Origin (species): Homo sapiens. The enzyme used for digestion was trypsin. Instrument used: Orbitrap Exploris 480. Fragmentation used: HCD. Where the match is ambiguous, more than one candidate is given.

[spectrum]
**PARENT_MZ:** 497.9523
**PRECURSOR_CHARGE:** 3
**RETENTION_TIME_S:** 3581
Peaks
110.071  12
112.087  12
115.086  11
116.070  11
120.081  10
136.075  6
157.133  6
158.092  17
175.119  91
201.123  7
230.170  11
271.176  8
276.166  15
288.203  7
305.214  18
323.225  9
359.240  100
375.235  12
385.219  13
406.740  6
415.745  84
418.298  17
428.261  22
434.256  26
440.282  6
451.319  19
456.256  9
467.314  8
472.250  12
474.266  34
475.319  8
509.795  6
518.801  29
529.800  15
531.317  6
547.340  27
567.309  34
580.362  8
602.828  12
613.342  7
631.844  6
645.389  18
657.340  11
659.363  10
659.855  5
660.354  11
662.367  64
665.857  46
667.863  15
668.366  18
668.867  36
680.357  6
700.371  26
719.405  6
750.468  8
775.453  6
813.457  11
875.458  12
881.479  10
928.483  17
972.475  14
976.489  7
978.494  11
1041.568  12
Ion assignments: 175.12 y1 +R, 288.20 y2 +L, 359.24 y3 +A, 474.27 y4 +N[Deamidated], 415.75 y7^2+ +LSR, 529.80 y9^2+ +LD, 434.26 b1 +[TMTpro]-E, 547.34 b2 +L, 662.37 b3 +D, 775.45 b4 +L, 509.80 b6^2+ +SR, 567.31 b7^2+ +N[Deamidated], 602.83 b8^2+ +A, 659.36 b9^2+ +L, 158.09 y1-NH3, 271.18 y2-NH3, 456.26 y4-H2O, 613.34 y5-NH3, 700.37 y6-NH3, 813.46 y7-NH3, 406.74 y7-H2O^2+, 928.48 y8-NH3, 1041.57 y9-NH3, 201.12 int LS, 472.25 int DLSR, 112.09 R-NH3 immonium, 305.21 tag ion
Best match: [TMTpro]-ELDLSRN[Deamidated]ALR (0.99)
PTMs: a TMTpro tag on the N-terminus and deamidation on N7
Chemical formula: C57[13C]7H111N17[15N]2O21
Theoretical neutral mass: 1490.8377 Da
Backbone bonds with an ion: 8 of 9
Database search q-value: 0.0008
Precursor neutral mass: 1490.835 Da
Order not shown by the fragments: S5-R6